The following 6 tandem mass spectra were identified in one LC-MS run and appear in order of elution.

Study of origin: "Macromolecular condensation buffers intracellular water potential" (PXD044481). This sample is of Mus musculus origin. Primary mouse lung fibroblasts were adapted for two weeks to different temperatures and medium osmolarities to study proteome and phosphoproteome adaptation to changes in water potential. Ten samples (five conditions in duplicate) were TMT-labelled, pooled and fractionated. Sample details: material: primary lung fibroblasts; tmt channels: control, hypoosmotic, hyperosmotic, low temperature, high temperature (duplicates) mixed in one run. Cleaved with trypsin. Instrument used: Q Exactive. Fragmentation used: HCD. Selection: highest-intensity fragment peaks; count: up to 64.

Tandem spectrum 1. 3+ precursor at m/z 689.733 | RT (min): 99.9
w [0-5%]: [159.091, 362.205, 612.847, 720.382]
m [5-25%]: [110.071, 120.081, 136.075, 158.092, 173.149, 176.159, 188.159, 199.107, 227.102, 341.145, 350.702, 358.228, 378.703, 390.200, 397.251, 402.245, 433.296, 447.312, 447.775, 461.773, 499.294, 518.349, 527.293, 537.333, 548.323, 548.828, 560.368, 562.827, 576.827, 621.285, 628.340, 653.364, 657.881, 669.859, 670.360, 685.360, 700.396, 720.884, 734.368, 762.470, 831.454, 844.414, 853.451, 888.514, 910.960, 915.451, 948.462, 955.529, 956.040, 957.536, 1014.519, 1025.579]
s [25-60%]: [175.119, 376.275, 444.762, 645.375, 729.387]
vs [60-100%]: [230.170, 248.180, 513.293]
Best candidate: [TMT6plex]-C[Carbamidomethyl]GSSLVDK[TMT6plex]PFAAK[TMT6plex], 99%
Neutral mass: 2066.177 Da
Peak annotations:
376.28	y1
447.31	y2
518.35	y3
762.47	y5
560.37	y6²⁺
390.20	b1
621.29	b4
734.37	b5
948.46	b7
653.36	b8²⁺
362.21	a1
120.08	immonium F
230.17	whole tag

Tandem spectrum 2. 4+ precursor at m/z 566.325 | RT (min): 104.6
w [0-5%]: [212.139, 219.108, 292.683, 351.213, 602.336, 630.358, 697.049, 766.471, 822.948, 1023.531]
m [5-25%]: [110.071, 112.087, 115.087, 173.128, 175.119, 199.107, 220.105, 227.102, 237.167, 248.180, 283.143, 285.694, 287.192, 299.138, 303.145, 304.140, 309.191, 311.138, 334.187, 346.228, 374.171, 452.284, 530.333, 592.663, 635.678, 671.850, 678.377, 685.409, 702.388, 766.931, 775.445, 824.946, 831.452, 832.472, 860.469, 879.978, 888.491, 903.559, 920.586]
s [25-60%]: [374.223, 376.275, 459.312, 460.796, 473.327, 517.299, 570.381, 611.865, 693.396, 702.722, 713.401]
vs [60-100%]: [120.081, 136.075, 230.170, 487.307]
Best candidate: [TMT6plex]-GSLPEFYYRPPRPPK[TMT6plex], 99%
Neutral mass: 2261.271 Da
Peak annotations:
376.28	y1
473.33	y2
237.17	y2²⁺
570.38	y3
285.69	y3²⁺
920.59	y6
460.80	y6²⁺
775.45	y10²⁺
517.30	y10³⁺
888.49	y12²⁺
592.66	y12³⁺
630.36	y13³⁺
287.19	b1
374.22	b2
487.31	b3
713.40	b5
860.47	b6
1023.53	b7
671.85	b9²⁺
903.56	y6-NH3
452.28	y6-NH3²⁺
530.33	y7-NH3²⁺
611.87	y8-NH3²⁺
693.40	y9-NH3²⁺
766.93	y10-NH3²⁺
831.45	y11-NH3²⁺
879.98	y12-NH3²⁺
346.23	a2
459.31	a3
685.41	a5
832.47	a6
199.11	internal PE-CO
227.10	internal PE
283.14	internal FY-CO
311.14	internal FY
351.21	internal RPP
374.17	internal PEF
112.09	immonium R-NH3
120.08	immonium F
136.08	immonium Y
230.17	whole tag

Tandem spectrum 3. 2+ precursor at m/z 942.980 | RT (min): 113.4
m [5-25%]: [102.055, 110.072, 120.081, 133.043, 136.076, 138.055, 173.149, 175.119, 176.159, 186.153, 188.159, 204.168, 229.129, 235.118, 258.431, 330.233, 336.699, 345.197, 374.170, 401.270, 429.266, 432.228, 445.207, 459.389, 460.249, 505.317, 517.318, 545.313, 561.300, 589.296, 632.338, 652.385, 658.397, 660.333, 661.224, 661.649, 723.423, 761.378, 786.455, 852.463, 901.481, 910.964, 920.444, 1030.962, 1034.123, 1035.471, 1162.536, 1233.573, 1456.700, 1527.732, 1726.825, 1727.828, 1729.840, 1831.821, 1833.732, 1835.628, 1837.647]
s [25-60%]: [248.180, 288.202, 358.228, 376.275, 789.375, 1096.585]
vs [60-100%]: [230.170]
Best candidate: [TMT6plex]-QAC[Carbamidomethyl]AEPFEAFEK[TMT6plex], 99%
Neutral mass: 1883.945 Da
Peak annotations:
376.28	y1
505.32	y2
652.39	y3
723.42	y4
852.46	y5
1096.59	y7
1456.70	y10
1527.73	y11
358.23	b1
429.27	b2
589.30	b3
660.33	b4
789.38	b5
1162.54	b8
1233.57	b9
330.23	a1
401.27	a2
561.30	a3
632.34	a4
761.38	a5
374.17	internal EPF
445.21	internal AEPF
102.06	immonium E
120.08	immonium F
133.04	immonium C(cam)
230.17	whole tag

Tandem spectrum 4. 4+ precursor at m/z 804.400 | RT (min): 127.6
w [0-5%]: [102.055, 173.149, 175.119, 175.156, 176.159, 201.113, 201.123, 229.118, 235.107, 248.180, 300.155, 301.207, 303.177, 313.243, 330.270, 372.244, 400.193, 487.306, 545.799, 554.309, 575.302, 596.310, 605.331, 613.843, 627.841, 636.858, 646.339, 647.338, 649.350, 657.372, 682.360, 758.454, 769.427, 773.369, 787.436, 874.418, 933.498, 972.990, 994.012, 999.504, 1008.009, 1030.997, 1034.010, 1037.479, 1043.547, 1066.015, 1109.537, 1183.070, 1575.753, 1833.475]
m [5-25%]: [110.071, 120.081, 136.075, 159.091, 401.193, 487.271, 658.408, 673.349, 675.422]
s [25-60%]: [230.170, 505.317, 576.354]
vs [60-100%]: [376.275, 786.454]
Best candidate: [TMT6plex]-AADWLFSADVNRPPGSTVYTC[Carbamidomethyl]M[Oxidation]LNQR, 90%
Neutral mass: 3213.571 Da
Peak annotations:
175.12	y1
303.18	y2
301.21	b1
372.24	b2
487.27	b3
673.35	b4
933.50	b6
1008.01	b17²⁺
400.19	y3-NH3
773.37	y6-CH4SO
874.42	y7-CH4SO
1037.48	y8-CH4SO
1575.75	y14-CH4SO
999.50	b17-NH3²⁺
120.08	immonium F
136.08	immonium Y
159.09	immonium W
230.17	whole tag

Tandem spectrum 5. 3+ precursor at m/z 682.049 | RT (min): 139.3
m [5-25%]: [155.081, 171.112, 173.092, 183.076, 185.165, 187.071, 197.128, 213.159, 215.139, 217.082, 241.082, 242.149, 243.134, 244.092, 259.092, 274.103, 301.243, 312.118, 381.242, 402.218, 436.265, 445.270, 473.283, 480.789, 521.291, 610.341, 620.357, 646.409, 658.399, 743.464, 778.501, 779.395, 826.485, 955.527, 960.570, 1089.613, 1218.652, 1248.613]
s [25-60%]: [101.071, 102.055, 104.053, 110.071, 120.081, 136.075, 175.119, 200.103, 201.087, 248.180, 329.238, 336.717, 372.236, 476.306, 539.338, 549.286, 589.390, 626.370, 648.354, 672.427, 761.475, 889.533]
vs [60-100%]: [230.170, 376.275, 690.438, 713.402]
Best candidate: [TMT6plex]-VFLTAQAEELSSYK[TMT6plex], 99%
Neutral mass: 2043.125 Da
Peak annotations:
376.28	y1
539.34	y2
626.37	y3
713.40	y4
826.49	y5
955.53	y6
329.24	b1
476.31	b2
589.39	b3
690.44	b4
761.48	b5
889.53	b6
960.57	b7
1089.61	b8
1218.65	b9
672.43	b4-H2O
743.46	b5-H2O
301.24	a1
155.08	internal TA-H2O
173.09	internal TA
183.08	internal AE-H2O
197.13	internal LT-H2O
200.10	internal AQ
201.09	internal AE
215.14	internal LT
241.08	internal EE-H2O
243.13	internal EL
259.09	internal EE
101.07	immonium Q
102.06	immonium E
120.08	immonium F
136.08	immonium Y
230.17	whole tag

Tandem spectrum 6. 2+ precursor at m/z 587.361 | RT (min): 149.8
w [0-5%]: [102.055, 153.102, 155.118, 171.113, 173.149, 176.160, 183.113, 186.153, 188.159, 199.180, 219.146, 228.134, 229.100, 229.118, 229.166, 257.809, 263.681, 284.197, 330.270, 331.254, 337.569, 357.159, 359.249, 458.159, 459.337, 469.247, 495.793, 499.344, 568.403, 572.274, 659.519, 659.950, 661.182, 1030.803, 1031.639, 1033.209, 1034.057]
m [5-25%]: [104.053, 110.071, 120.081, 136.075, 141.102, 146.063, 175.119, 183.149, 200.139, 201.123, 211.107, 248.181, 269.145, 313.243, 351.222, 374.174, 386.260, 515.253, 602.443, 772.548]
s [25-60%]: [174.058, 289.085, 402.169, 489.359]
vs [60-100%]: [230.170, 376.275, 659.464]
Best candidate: [Acetyl]-MDLIGLLK[TMT6plex], 99%
Neutral mass: 1172.707 Da
Peak annotations:
376.28	y1
489.36	y2
602.44	y3
659.46	y4
772.55	y5
174.06	b1
289.09	b2
402.17	b3
515.25	b4
572.27	b5
359.25	y1-NH3
146.06	a1
374.17	a3
171.11	internal IG
201.12	internal DL-CO
229.12	internal DL
284.20	internal LIG
104.05	immonium M
230.17	whole tag